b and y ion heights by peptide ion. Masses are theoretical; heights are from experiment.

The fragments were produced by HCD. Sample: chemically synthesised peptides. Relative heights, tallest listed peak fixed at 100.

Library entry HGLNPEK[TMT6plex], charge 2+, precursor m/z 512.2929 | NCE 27
195.088 62 b2
308.172 30 b3
358.711 5 y4++
376.276 14 y1
422.215 61 b4
505.318 5 y2
602.371 100 y3
648.310 7 b6
716.414 45 y4
829.498 32 y5
886.520 31 y6

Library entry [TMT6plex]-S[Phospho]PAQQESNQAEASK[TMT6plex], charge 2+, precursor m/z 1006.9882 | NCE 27
376.276 12 y1
397.169 100 b1
463.308 14 y2
534.345 19 y3
565.258 10 b3
663.387 7 y4
693.317 17 b4
734.425 8 y5
808.908 7 y13++
821.376 10 b5
862.483 4 y6
950.418 8 b6
976.526 5 y7
1063.558 11 y8
1192.601 4 y9
1320.659 6 y10
1448.718 2 y11
1479.631 3 b11
1616.808 12 y13

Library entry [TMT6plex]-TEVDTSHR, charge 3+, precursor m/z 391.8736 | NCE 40
156.593 7 y2++
175.119 67 y1
200.109 8 y3++
250.632 5 y4++
312.178 19 y2
331.218 34 b1
399.210 32 y3
460.260 100 b2
500.258 30 y4
559.329 16 b3
615.284 20 y5
674.356 21 b4

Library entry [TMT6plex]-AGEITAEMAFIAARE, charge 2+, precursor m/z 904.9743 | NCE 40
148.060 3 y1
301.207 48 b1
304.162 10 y2
358.229 28 b2
375.199 10 y3
446.236 19 y4
487.271 100 b3
559.320 8 y5
600.355 37 b4
701.403 37 b5
706.388 9 y6
772.440 30 b6
777.425 11 y7
831.448 4 b14++
901.483 77 b7
908.466 27 y8
1032.523 26 b8
1037.508 8 y9
1103.560 30 b9
1108.546 15 y10
1209.593 18 y11
1250.629 12 b10
1322.677 15 y12
1451.720 3 y13
1505.787 2 b13
1508.741 7 y14

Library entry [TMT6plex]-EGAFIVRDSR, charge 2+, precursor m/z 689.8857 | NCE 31
175.119 9 y1
262.151 100 y2
359.213 9 b1
377.178 8 y3
416.234 1 b2
487.271 3 b3
501.800 1 b7++
510.783 13 y9++
559.314 6 b8++
602.830 10 b9++
632.347 1 y5
634.340 5 b4
745.432 1 y6
747.424 3 b5
846.492 3 b6
892.500 2 y7
1002.593 6 b7
1020.559 8 y9
1117.620 89 b8
1204.652 7 b9

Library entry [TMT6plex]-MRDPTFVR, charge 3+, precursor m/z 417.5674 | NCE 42
175.119 100 y1
259.160 56 b2++
274.187 23 y2
310.182 2 y5++
316.673 57 b3++
361.211 37 b1
365.199 5 b4++
415.723 13 b5++
421.256 36 y3
445.746 1 y7++
489.257 3 b6++
517.312 3 b2
522.303 31 y4
538.792 2 b7++
619.356 69 y5
632.339 3 b3
734.383 3 y6
830.439 2 b5

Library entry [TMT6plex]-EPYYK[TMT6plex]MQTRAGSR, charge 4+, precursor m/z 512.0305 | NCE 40
175.119 30 y1
262.151 2 y2
273.659 2 y5++
319.172 14 y3
324.183 4 y6++
359.213 74 b1
388.212 2 y7++
390.210 33 y4
421.910 1 y9+++
453.732 7 y8++
456.266 23 b2
476.264 5 y10+++
530.619 4 y11+++
546.311 1 y5
552.638 2 b9+++
562.970 100 y12+++
570.329 60 b5++
576.317 1 b10+++
595.324 2 b11+++
619.329 46 b3
624.334 23 b12+++
632.361 2 y9++
635.849 15 b6++
699.878 5 b7++
713.893 2 y10++
782.392 6 b4
795.425 1 y11++
843.951 7 y12++

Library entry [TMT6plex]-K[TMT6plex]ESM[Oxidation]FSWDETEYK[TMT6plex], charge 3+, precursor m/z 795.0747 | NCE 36
294.218 5 b1++
358.739 20 b2++
376.276 100 y1
385.218 2 y4++
402.255 29 b3++
475.773 18 b4++
539.339 78 y2
549.307 13 b5++
587.428 11 b1
592.823 19 b6++
668.382 43 y3
685.863 1 b7++
716.471 9 b2
743.376 20 b8++
769.429 49 y4
803.503 10 b3
807.897 7 b9++
898.472 44 y5
922.943 2 b11++
950.538 2 b4
1013.499 45 y6
1184.639 2 b6
1199.578 15 y7
1286.610 11 y8

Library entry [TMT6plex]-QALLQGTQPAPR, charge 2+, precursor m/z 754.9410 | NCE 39
175.119 25 y1
272.172 25 y2
358.229 100 b1
429.266 95 b2
440.262 39 y4
542.350 93 b3
568.320 6 y5
655.434 49 b4
669.368 3 y6
726.389 12 y7
783.493 24 b5
840.514 15 b6
854.448 14 y8
941.562 9 b7
967.532 16 y9
1069.620 7 b8
1080.616 9 y10
1151.653 19 y11

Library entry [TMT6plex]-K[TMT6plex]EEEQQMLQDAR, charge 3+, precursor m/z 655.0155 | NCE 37
175.119 19 y1
246.156 100 y2
294.218 3 b1++
358.739 9 b2++
361.183 3 y3
423.260 11 b3++
487.782 15 b4++
489.242 5 y4
551.811 19 b5++
587.428 1 b1
602.326 13 y5
615.840 57 b6++
681.360 30 b7++
733.366 8 y6
737.902 11 b8++
801.932 5 b9++
859.445 35 b10++
861.425 5 y7
894.964 8 b11++
974.556 4 b4
989.483 5 y8
1102.615 4 b5
1118.526 4 y9
1230.673 4 b6
1247.568 3 y10
1361.714 1 b7
1376.611 3 y11

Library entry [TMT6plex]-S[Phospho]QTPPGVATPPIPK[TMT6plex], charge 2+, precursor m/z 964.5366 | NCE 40
376.276 12 y1
397.169 6 b1
473.328 100 y2
525.227 1 b2
586.413 3 y3
626.275 2 b3
651.903 3 y11++
683.465 6 y4
780.518 27 y5
877.402 2 b6
881.566 2 y6
952.603 1 y7
976.470 1 b7
1302.798 2 y11

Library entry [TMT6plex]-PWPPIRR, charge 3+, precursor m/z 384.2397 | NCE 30
175.119 58 y1
271.182 9 y4++
319.708 37 y5++
327.223 3 b1
331.220 4 y2
412.748 5 y6++
444.304 6 y3
488.800 11 b6++
513.302 100 b2
541.357 43 y4
610.355 1 b3
638.410 27 y5
820.492 3 b5
824.489 5 y6